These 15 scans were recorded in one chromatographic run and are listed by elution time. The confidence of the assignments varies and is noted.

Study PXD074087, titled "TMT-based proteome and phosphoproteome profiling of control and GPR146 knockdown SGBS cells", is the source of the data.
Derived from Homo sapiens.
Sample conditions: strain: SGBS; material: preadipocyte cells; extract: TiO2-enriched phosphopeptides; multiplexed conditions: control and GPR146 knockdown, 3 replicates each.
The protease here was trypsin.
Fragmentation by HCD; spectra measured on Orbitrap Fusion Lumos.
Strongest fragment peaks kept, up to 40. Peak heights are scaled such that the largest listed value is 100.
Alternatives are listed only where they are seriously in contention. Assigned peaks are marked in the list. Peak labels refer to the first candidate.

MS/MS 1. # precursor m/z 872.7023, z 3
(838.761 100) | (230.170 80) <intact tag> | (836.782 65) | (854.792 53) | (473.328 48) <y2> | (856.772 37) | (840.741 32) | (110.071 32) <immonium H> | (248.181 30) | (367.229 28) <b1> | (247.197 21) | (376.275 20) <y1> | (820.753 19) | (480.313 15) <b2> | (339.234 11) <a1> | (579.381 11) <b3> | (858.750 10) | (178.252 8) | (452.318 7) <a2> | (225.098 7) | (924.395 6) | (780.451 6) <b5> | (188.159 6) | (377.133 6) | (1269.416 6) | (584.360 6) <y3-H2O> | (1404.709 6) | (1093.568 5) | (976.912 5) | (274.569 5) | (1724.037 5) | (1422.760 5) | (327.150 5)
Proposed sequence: [TMT6plex]-HIVSNDS[Phospho]SDS[Phospho]DDESHEPK[TMT6plex]
Match probability: 0.15
Could also be: [TMT6plex]-HIVSNDS[Phospho]SDSDDES[Phospho]HEPK[TMT6plex], 0.15; [TMT6plex]-HIVSNDS[Phospho]S[Phospho]DSDDESHEPK[TMT6plex], 0.15; [TMT6plex]-HIVSNDSS[Phospho]DSDDES[Phospho]HEPK[TMT6plex], 0.10; none of these, 0.45

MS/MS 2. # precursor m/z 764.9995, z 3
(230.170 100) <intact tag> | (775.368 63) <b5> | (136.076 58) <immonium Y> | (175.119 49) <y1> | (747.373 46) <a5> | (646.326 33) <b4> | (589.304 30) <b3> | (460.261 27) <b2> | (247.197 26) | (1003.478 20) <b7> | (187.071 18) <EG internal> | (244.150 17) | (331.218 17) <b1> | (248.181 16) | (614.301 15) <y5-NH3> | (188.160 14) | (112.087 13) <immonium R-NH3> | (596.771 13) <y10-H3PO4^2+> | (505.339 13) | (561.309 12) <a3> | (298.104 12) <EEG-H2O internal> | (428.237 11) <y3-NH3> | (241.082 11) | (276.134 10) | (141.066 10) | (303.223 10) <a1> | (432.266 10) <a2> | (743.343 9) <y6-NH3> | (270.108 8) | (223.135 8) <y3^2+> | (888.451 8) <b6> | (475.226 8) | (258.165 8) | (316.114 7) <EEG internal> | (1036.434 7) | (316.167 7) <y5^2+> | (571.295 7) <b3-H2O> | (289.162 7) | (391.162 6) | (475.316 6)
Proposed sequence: [TMT6plex]-TEEGEIDYS[Phospho]AEEGENRR
Match probability: 0.98
Mods: a TMT 6/10/11-plex tag on the N-terminus and phosphorylation on S9
Elemental formula: C87[13C]4H143N25[15N]O41P
From protein: Heterogeneous nuclear ribonucleoprotein L-like (HNRNPLL, Q8WVV9)
Location: 27-43
Organism: Homo sapiens

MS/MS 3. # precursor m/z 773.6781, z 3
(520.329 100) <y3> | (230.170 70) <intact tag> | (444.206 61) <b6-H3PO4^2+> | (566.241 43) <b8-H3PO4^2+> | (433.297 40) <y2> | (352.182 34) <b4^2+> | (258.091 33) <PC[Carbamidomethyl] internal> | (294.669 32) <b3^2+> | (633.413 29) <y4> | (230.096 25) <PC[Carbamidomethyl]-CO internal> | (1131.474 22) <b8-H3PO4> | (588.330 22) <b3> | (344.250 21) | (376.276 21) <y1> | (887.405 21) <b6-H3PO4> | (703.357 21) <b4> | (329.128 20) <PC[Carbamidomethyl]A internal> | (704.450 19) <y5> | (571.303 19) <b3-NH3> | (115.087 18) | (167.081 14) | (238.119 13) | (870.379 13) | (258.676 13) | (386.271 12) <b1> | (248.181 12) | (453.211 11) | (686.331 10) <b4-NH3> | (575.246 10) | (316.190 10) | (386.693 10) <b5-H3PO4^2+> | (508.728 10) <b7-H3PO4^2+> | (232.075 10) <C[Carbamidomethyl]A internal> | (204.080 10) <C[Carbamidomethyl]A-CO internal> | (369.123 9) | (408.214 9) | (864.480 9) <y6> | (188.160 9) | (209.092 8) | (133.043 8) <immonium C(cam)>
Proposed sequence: [TMT6plex]-RSDDS[Phospho]DEDEPC[Carbamidomethyl]AISGK[TMT6plex]
Match probability: 0.99
Mods: a TMT 6/10/11-plex tag on the N-terminus, phosphorylation on S5, carbamidomethylation on C11 and a TMT 6/10/11-plex tag on K16
Elemental formula: C84[13C]8H150N23[15N]2O40PS
From protein: Rho GTPase-activating protein 7 (DLC1, Q96QB1)
Location: 522-537
Organism: Homo sapiens

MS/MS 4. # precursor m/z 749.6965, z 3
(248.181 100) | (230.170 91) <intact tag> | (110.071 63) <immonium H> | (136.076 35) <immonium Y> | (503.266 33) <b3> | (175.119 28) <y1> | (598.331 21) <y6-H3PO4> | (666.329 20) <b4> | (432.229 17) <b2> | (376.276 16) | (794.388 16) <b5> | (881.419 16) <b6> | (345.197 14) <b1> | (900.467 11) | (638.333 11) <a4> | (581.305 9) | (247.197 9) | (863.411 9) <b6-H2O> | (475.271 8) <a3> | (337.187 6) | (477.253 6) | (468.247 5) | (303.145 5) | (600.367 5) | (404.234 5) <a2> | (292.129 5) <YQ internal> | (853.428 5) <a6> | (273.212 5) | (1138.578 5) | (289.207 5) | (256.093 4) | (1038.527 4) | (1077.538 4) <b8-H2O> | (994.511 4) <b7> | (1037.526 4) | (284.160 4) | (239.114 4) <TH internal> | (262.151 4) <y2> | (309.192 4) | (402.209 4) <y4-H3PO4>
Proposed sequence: [TMT6plex]-DSAYQSITHYRPVS[Phospho]ASR
Match probability: 0.85
Could also be: [TMT6plex]-DSAYQSITHYRPVSAS[Phospho]R, 0.15
Mods: a TMT 6/10/11-plex tag on the N-terminus and phosphorylation on S14
Elemental formula: C91[13C]4H149N27[15N]O33P
From protein: Emerin (EMD, P50402)
Location: 158-174
Organism: Homo sapiens

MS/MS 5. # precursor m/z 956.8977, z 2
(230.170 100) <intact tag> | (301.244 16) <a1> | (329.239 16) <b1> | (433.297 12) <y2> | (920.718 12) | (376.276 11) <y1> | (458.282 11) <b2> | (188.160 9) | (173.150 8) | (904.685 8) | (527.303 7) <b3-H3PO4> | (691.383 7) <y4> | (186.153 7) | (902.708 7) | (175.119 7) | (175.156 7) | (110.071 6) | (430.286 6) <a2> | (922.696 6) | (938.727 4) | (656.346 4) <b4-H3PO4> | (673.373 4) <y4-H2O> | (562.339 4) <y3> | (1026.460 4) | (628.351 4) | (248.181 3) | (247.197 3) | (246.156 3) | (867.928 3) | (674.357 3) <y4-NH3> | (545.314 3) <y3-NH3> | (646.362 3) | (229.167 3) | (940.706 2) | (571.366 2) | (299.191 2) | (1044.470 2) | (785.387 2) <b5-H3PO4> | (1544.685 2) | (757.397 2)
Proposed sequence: [TMT6plex]-VES[Phospho]EES[Phospho]GDEEGK[TMT6plex]
Match probability: 0.99
Mods: a TMT 6/10/11-plex tag on the N-terminus, phosphorylation on S3, phosphorylation on S6 and a TMT 6/10/11-plex tag on K12
Elemental formula: C66[13C]8H121N15[15N]2O37P2
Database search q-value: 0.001
From protein: Protein phosphatase 1 regulatory subunit 7 (PPP1R7, Q15435)
Location: 22-33
Organism: Homo sapiens

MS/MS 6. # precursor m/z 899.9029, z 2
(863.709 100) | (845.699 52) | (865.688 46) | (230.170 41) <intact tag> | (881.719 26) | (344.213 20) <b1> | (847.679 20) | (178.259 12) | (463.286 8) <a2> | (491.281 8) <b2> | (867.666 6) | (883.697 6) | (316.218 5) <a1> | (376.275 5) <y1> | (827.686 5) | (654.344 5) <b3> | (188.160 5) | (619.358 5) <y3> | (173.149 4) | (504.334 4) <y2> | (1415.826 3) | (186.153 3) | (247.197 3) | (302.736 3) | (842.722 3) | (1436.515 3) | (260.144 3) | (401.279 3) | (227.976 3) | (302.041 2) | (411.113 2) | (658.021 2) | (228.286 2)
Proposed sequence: [TMT6plex]-NFYES[Phospho]DDDQK[TMT6plex]
Match probability: 0.90
Mods: a TMT 6/10/11-plex tag on the N-terminus, phosphorylation on S5 and a TMT 6/10/11-plex tag on K10
Elemental formula: C69[13C]8H114N15[15N]2O30P
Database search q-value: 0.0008
From protein: AP-3 complex subunit beta-1 (AP3B1, O00203)
Location: 272-281
Organism: Homo sapiens

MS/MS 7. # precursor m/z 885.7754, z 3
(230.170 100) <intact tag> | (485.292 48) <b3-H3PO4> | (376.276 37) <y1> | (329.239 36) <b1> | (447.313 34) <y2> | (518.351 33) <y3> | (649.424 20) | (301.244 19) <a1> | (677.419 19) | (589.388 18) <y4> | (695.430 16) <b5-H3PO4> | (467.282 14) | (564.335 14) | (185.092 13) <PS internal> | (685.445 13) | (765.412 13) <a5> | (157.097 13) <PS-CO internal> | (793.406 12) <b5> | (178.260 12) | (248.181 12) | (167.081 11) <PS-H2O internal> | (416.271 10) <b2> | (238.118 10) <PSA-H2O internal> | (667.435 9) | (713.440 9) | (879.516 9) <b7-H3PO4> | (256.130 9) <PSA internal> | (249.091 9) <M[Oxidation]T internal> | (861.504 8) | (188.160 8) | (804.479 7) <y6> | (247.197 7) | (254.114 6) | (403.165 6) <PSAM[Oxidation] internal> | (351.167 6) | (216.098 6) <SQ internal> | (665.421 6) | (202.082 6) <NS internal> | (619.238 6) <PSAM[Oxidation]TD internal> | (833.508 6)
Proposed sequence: [TMT6plex]-VSS[Phospho]PLPSPSAM[Oxidation]TDAANSQAAAK[TMT6plex]
Match probability: 0.85
Could also be: none of these, 0.15
Mods: a TMT 6/10/11-plex tag on the N-terminus, phosphorylation on S3, oxidation on M11 and a TMT 6/10/11-plex tag on K22
Elemental formula: C103[13C]8H186N27[15N]2O41PS
From protein: Transcriptional repressor p66-beta (GATAD2B, Q8WXI9)
Location: 332-353
Organism: Homo sapiens

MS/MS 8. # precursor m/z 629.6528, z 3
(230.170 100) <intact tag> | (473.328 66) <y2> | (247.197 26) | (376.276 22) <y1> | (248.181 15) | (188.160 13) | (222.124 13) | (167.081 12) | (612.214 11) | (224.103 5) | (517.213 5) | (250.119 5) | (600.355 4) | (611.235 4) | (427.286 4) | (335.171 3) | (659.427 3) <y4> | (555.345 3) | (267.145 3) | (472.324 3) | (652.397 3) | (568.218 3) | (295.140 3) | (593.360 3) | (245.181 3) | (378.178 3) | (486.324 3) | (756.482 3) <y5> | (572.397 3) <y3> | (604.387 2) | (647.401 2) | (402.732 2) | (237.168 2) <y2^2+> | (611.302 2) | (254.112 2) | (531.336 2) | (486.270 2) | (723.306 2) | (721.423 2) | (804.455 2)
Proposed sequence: [Acetyl]-ATS[Phospho]PQK[TMT6plex]S[Phospho]PSVPK[TMT6plex]
Match probability: 0.70
Could also be: [Acetyl]-AT[Phospho]SPQK[TMT6plex]S[Phospho]PSVPK[TMT6plex], 0.15; none of these, 0.15
From protein: Alpha-parvin (PARVA, Q9NVD7)
Location: 2-13
Organism: Homo sapiens

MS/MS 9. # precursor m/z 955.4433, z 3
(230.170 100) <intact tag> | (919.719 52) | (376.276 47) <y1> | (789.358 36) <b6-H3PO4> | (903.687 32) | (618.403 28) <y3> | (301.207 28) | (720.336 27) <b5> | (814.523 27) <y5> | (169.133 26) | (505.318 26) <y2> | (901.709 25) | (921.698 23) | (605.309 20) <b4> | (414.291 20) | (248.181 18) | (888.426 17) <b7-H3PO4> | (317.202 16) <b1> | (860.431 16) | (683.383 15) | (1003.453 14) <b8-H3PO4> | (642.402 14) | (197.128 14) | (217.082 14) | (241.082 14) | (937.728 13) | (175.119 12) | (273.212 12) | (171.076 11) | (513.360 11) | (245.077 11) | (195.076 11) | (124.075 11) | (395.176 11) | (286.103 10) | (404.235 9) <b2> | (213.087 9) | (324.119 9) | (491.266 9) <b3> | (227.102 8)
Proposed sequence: [TMT6plex]-SSSNDS[Phospho]VDEETAESDTSPVLEK[TMT6plex]
Match probability: 0.85
Could also be: none of these, 0.15
Mods: a TMT 6/10/11-plex tag on the N-terminus, phosphorylation on S6 and a TMT 6/10/11-plex tag on K22
Elemental formula: C108[13C]8H189N26[15N]2O53P
From protein: Protein SCAF11 (SCAF11, Q99590)
Location: 400-421
Organism: Homo sapiens

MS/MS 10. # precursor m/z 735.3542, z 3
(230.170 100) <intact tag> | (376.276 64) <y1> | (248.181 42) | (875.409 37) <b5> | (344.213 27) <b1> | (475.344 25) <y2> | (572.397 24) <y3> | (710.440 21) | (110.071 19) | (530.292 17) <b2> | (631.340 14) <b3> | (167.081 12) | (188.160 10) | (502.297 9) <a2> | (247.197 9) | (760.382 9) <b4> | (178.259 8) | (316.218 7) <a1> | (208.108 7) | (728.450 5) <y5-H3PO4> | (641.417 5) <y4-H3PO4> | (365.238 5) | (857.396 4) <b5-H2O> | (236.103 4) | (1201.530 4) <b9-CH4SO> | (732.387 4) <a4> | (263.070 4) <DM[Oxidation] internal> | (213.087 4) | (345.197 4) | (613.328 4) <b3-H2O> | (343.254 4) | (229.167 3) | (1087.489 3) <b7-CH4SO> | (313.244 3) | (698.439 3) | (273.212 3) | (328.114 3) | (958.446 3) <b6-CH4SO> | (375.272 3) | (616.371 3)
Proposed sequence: [TMT6plex]-NWTEDM[Oxidation]EGGISS[Phospho]PVK[TMT6plex]
Match probability: 0.85
Could also be: [TMT6plex]-NWTEDM[Oxidation]EGGIS[Phospho]SPVK[TMT6plex], 0.05
Mods: a TMT 6/10/11-plex tag on the N-terminus, oxidation on M6, phosphorylation on S12 and a TMT 6/10/11-plex tag on K15
Elemental formula: C86[13C]8H149N20[15N]2O34PS
From protein: Nuclear factor 1 C-type (NFIC, P08651)
Location: 312-326
Organism: Homo sapiens

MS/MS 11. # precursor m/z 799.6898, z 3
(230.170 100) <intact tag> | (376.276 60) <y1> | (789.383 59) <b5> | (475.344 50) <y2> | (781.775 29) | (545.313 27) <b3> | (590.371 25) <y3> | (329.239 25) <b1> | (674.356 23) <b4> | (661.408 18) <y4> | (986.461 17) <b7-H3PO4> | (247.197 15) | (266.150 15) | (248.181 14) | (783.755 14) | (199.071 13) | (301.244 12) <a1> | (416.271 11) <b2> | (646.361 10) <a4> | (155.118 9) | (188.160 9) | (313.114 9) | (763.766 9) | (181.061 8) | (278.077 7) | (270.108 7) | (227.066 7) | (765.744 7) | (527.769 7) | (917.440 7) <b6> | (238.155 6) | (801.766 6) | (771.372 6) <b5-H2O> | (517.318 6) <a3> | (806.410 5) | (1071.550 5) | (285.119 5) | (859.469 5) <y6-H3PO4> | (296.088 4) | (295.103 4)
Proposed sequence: [TMT6plex]-VSEEDQS[Phospho]LENS[Phospho]EADVK[TMT6plex]
Match probability: 0.99
Mods: a TMT 6/10/11-plex tag on the N-terminus, phosphorylation on S7, phosphorylation on S11 and a TMT 6/10/11-plex tag on K16
Elemental formula: C87[13C]8H157N21[15N]2O44P2
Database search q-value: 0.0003
From protein: ATP-binding cassette sub-family A member 2 (ABCA2, Q9BZC7)
Location: 1321-1336
Organism: Homo sapiens

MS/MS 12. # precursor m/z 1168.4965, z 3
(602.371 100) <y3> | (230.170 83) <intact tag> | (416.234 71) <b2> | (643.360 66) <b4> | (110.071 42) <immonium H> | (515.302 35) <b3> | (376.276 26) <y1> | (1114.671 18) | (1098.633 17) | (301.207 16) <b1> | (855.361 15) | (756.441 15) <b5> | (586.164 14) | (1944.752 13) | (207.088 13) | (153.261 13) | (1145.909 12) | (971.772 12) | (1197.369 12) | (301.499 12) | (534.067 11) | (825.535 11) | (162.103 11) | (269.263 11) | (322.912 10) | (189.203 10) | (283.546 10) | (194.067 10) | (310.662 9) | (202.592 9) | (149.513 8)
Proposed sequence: [TMT6plex]-ADVQLFM[Oxidation]DDDS[Phospho]YSHHS[Phospho]GLEYADPEK[TMT6plex]
Match probability: 0.15
Could also be: [TMT6plex]-ADVQLFM[Oxidation]DDDSYSHHS[Phospho]GLEY[Phospho]ADPEK[TMT6plex], 0.15; [TMT6plex]-ADVQLFM[Oxidation]DDDS[Phospho]YSHHSGLEY[Phospho]ADPEK[TMT6plex], 0.10; [TMT6plex]-ADVQLFM[Oxidation]DDDSYS[Phospho]HHS[Phospho]GLEYADPEK[TMT6plex], 0.10; none of these, 0.50

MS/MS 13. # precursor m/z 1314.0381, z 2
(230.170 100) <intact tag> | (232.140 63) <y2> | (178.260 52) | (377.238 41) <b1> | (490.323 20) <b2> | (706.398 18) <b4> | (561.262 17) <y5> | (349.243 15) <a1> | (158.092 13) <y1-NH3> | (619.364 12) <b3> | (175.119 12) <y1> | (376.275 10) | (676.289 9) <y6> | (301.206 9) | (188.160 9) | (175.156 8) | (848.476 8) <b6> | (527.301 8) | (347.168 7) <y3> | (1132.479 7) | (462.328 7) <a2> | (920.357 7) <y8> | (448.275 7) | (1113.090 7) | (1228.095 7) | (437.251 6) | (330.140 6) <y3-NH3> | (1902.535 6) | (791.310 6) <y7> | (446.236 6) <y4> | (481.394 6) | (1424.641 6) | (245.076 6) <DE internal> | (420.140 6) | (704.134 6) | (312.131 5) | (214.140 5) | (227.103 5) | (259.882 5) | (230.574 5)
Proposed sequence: [TMT6plex]-FLESAAADFS[Phospho]DEDEDDDVDGR
Match probability: 0.90
Mods: a TMT 6/10/11-plex tag on the N-terminus and phosphorylation on S10
Elemental formula: C103[13C]4H157N25[15N]O49P
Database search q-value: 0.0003
From protein: Striatin (STRN, O43815)
Location: 236-256
Organism: Homo sapiens

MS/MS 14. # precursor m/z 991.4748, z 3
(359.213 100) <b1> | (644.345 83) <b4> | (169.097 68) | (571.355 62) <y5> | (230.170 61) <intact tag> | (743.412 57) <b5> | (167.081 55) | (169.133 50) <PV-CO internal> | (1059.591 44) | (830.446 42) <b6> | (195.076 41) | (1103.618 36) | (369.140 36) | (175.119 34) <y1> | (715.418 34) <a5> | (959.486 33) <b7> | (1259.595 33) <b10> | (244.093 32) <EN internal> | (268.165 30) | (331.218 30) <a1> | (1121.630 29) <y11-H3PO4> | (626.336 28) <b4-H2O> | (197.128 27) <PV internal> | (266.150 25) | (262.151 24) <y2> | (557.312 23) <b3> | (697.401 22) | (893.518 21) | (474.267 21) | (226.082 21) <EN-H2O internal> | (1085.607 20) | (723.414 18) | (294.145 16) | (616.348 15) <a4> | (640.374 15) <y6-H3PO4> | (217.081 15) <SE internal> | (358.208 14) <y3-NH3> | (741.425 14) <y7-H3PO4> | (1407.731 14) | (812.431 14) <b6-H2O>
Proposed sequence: [TMT6plex]-EPTSVSENEGIS[Phospho]TIPSPVTS[Phospho]PVLSR
Match probability: 0.45
Could also be: [TMT6plex]-EPTSVSENEGIST[Phospho]IPSPVTS[Phospho]PVLSR, 0.40; [TMT6plex]-EPTSVSENEGISTIPS[Phospho]PVTS[Phospho]PVLSR, 0.10
From protein: Phospholipase DDHD1 (DDHD1, Q8NEL9)
Location: 708-732
Organism: Homo sapiens

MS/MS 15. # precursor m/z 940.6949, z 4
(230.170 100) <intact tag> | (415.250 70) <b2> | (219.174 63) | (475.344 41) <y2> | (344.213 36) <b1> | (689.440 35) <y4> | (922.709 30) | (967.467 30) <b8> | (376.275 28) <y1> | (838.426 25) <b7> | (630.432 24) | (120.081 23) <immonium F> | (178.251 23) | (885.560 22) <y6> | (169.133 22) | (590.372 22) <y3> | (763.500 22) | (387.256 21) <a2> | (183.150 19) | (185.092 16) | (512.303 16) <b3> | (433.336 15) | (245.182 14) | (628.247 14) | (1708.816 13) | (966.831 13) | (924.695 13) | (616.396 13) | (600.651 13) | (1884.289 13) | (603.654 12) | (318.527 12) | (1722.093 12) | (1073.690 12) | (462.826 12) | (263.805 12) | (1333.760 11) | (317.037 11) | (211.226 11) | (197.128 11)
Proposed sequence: [TMT6plex]-NAPPGGDEPLAETESES[Phospho]EAELAGFS[Phospho]PVVDVK[TMT6plex]
Match probability: 0.30
Could also be: [TMT6plex]-NAPPGGDEPLAETES[Phospho]ESEAELAGFS[Phospho]PVVDVK[TMT6plex], 0.30; [TMT6plex]-NAPPGGDEPLAET[Phospho]ESESEAELAGFS[Phospho]PVVDVK[TMT6plex], 0.20; [TMT6plex]-NAPPGGDEPLAETES[Phospho]ES[Phospho]EAELAGFSPVVDVK[TMT6plex], 0.05; none of these, 0.15
From protein: Reticulophagy regulator 2 (RETREG2, Q8NC44)
Location: 267-297
Organism: Homo sapiens